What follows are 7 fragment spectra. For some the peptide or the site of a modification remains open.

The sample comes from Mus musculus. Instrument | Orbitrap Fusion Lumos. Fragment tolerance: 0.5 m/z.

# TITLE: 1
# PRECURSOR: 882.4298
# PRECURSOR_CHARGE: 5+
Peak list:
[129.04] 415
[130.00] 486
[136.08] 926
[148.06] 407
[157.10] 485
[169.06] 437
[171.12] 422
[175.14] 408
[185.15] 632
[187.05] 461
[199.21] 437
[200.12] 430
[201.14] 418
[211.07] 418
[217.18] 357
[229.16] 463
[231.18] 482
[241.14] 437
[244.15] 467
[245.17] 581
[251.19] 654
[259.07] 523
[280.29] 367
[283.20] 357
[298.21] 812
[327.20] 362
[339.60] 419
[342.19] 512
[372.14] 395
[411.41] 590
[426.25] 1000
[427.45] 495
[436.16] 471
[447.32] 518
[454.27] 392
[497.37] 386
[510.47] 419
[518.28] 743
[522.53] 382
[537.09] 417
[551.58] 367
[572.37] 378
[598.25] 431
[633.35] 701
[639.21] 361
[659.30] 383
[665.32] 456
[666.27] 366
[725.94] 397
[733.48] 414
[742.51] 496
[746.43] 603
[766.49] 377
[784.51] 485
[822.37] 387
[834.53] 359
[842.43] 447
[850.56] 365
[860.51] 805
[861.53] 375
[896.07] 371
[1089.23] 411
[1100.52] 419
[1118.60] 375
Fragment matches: none
Best match: no reliable match

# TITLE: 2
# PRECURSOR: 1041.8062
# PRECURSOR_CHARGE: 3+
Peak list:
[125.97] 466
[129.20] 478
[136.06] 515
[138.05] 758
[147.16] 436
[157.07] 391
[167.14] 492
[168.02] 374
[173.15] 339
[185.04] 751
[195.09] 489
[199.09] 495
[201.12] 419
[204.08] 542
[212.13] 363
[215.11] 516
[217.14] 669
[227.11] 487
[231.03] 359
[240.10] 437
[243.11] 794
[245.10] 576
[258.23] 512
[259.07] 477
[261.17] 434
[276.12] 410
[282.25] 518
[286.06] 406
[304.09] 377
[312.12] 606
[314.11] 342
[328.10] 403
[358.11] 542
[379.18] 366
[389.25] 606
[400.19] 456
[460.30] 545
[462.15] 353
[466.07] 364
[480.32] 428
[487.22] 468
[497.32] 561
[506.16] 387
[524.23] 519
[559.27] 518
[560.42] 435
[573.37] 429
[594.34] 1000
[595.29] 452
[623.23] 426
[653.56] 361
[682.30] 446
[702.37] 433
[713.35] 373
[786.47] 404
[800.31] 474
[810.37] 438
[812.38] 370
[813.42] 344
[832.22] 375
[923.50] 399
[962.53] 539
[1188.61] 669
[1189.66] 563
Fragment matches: none
Best match: not identified

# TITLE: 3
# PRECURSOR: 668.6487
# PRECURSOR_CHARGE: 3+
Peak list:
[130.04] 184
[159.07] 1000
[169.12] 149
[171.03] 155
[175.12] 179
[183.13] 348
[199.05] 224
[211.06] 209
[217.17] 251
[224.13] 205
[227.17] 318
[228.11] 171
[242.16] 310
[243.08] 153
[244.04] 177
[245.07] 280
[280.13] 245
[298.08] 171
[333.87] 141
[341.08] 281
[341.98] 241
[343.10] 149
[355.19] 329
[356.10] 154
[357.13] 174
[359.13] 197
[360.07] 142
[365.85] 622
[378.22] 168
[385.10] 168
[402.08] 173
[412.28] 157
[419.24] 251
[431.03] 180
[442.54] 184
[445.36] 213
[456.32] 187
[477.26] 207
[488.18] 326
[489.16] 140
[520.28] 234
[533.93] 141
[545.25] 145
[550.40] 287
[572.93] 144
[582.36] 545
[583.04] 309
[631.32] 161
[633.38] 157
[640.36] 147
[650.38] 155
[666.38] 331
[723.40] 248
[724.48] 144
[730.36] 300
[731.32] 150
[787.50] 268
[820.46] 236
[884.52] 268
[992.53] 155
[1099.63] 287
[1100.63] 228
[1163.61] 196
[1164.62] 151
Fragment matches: 175.12: y1+ +R; 419.24: y3+ +PM(ox); 520.28: y4+ +T; 633.38: y5+ +L; 730.36: y6+ +P; 365.85: y6++; 884.52: y8+ +PG; 583.04: y10++ +IS(ph); 631.32: y11++ +P; 245.07: b2+ +DE; 488.18: b4+ +WG; 533.93: y10-H3PO4++; 1163.61: y11-H3PO4+; 582.36: y11-H3PO4++; 227.17: b2-H2O+; 217.17: a2+; 477.26: b9++ or y9-H3PO4++; 787.50: y7+ or y15++; 159.07: Imm-W; 489.16: b4+ 13C; 731.32: y6+ 13C
Best match: DEWGLAAPIS(ph)PGPLTPM(ox)R - near certain, 99%
Modifications: phosphorylation on S10 and oxidation on M17
Molecular formula: C86H135N22O29PS
Taxon: Mus musculus

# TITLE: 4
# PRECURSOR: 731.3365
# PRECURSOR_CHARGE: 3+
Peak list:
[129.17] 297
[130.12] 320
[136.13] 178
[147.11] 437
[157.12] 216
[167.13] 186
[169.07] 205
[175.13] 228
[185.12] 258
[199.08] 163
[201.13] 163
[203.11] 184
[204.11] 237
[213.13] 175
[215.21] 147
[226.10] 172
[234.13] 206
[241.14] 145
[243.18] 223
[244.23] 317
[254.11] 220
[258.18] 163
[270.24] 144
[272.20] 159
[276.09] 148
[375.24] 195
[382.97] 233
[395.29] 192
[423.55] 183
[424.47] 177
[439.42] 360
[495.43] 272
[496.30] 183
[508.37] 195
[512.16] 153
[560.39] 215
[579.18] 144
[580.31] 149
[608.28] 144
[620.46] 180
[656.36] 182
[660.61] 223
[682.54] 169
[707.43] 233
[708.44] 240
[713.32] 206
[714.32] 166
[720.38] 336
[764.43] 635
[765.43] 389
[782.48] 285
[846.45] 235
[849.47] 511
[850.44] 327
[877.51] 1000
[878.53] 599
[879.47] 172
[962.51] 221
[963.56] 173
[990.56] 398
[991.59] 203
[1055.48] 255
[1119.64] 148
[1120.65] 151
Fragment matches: 147.11: y1+ +K; 276.09: y2+ +E; 375.24: y3+ +V; 720.38: y6+ +PTM(ox); 849.47: y15++; 254.11: b2+ +RP; 707.43: b7+; 764.43: b8+ +G; 382.97: b8++; 877.51: b9+ +L; 439.42: b9++; 990.56: b10+ +L; 1119.64: b11+ +E; 560.39: b11++; 130.12: y1-NH3+; 258.18: y2-H2O+; 395.29: y7-H3PO4++; 846.45: y8-H3PO4+; 1055.48: y9-H2O+; 129.17: a1+ or y1-H2O+; 765.43: b8+ 13C; 878.53: b9+ 13C; 991.59: b10+ 13C
Best match: RPGPSPDGLLEEGS(ph)PTM(ox)VEK - very likely, 90%; RPGPSPDGLLEEGSPT(ph)M(ox)VEK - long shot, 5%
Modifications: phosphorylation on S14 and oxidation on M17
Molecular formula: C89H147N24O36PS
Taxon: Mus musculus

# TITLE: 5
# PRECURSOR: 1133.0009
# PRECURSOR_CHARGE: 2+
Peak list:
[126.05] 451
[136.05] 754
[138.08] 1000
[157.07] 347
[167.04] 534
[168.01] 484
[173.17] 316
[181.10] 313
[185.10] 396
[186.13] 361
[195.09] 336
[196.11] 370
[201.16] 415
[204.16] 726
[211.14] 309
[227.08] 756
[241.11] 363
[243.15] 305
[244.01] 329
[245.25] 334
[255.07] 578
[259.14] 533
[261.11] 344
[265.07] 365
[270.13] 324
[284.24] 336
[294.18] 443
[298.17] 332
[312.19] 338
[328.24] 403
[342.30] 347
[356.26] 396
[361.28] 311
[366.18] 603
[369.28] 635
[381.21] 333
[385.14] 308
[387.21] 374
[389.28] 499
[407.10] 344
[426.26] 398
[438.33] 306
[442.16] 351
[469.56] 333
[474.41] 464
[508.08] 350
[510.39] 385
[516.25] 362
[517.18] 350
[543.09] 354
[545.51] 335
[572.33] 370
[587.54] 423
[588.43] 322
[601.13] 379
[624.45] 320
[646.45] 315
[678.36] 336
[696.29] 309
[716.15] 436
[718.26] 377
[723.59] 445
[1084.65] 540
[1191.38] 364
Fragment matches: none
Best match: not identified

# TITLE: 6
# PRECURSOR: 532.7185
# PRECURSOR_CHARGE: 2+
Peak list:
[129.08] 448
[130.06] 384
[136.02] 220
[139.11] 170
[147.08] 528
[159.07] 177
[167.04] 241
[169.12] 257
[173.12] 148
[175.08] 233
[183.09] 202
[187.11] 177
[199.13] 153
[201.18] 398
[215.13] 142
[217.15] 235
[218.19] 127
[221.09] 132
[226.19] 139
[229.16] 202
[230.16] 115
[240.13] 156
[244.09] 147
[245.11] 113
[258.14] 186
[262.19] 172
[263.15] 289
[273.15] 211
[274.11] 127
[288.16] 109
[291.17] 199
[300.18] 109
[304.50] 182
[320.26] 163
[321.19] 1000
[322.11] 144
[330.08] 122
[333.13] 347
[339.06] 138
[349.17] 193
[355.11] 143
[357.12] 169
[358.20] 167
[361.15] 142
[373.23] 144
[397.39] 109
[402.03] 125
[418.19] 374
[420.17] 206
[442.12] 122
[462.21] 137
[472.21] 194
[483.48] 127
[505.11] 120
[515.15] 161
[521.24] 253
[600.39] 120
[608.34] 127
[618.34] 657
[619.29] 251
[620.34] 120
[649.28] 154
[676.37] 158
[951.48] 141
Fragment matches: none
Best match: not identified

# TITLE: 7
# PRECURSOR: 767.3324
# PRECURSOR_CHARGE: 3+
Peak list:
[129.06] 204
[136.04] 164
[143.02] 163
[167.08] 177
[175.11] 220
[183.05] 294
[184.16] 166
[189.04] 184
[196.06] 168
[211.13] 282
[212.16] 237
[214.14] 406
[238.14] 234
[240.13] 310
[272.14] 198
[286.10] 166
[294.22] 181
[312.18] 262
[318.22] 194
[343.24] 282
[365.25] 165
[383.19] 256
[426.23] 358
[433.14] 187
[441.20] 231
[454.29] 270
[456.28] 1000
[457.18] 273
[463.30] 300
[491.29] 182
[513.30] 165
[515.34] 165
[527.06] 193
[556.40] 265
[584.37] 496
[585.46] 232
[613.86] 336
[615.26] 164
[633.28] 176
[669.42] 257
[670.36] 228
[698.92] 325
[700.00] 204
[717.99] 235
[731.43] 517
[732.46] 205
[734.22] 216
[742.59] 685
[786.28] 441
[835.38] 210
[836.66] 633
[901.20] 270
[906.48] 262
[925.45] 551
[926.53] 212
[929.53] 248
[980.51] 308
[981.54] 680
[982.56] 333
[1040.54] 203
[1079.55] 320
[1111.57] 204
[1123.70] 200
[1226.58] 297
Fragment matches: 175.11: y1+ +R; 441.20: y3+ +S(ph)V; 584.37: b4+; 981.54: b8+; 491.29: b8++; 1226.58: b11+ +STG; 613.86: b11++; 343.24: y3-H3PO4+; 240.13: b2-H2O+; 906.48: b7-H2O+; 982.56: b8+ 13C
Best match: QEK(ac)RPRSGSTGS(ph)S(ph)LSVS(ph)VR - long shot, 25%; QEK(ac)RPRSGSTGSS(ph)LS(ph)VS(ph)VR - long shot, 20%; QEK(ac)RPRSGSTGS(ph)SLS(ph)VS(ph)VR - long shot, 20%; anything else - long shot, 35%